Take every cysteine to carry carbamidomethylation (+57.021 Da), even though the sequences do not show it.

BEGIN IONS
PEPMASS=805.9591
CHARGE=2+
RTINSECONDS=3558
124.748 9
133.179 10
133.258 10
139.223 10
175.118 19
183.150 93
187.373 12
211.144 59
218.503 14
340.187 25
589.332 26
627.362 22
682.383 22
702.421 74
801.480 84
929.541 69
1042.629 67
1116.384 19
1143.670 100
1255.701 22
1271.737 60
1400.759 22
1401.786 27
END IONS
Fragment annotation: y1+ 175.12 | a2+ 183.15 | b2+ 211.14 | b3+ 340.19 | y5+ 589.33 | y11-H2O++ 627.36 | b6+ 682.38 | y6+ 702.42 | y7+ 801.48 | y8+ 929.54 | y9+ 1042.63 | y10+ 1143.67 | y11+ 1271.74 | y12+ 1400.76
Proposed sequence: PLEQTLQVLSDLVR, probability 99%
PTMs: none; Molecular formula: C71H123N19O23; Mass error: -0.2 ppm; Intensity explained: 85%; From protein: 1-acylglycerol-3-phosphate O-acyltransferase PNPLA3 (PNPLA3, Q9NST1); Order not fixed by the main ion series: P1-L2, S10-V13

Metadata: Species of origin: Homo sapiens. Fragmentation = HCD.